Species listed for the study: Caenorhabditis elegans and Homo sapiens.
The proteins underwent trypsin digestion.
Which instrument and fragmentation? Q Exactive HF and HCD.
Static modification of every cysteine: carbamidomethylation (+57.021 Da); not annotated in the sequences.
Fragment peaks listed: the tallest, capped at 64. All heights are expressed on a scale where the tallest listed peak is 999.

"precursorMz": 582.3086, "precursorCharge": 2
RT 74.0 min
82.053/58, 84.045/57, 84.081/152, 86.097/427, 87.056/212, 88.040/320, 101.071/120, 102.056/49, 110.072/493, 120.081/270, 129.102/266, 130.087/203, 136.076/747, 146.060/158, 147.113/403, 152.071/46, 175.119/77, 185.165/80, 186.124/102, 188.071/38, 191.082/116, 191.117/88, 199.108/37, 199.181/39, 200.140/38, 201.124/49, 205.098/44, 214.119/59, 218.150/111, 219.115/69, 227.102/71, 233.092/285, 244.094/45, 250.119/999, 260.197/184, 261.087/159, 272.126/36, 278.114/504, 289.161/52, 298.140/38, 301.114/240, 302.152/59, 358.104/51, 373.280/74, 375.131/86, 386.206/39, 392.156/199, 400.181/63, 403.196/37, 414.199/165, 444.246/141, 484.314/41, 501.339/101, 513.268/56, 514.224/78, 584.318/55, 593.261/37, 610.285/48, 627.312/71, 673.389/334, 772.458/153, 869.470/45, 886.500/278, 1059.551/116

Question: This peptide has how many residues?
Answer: Peptide length = 10 residues.

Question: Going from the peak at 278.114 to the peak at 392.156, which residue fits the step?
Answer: Observed 114.042, residue mass 114.043, matched to asparagine (N).

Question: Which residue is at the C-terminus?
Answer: Lysine [K].

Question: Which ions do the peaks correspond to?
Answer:
  147.11 y1+
  260.20 y2+
  373.28 y3+
  501.34 y4+
  673.39 y6+
  772.46 y7+
  886.50 y8+
  278.11 b2+
  392.16 b3+
  129.10 y1-H2O+
  130.09 y1-NH3+
  484.31 y4-NH3+
  869.47 y8-NH3+
  261.09 b2-NH3+
  375.13 b3-NH3+
  87.06 a1+
  250.12 a2+
  186.12 internal-NV-CO
  214.12 internal-NV
  244.09 internal-DQ
  272.13 internal-VGD
  301.11 internal-GDQ
  400.18 internal-VGDQ
  414.20 internal-GDQI
  84.05 imm. Q-NH3
  84.08 imm. K-NH3
  86.10 imm. L/I
  88.04 imm. D
  101.07 imm. Q
  136.08 imm. Y

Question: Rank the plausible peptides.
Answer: NYNVGDQIIK - high, 99%

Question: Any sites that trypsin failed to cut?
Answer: None were missed.

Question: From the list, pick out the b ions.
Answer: b2 and b3.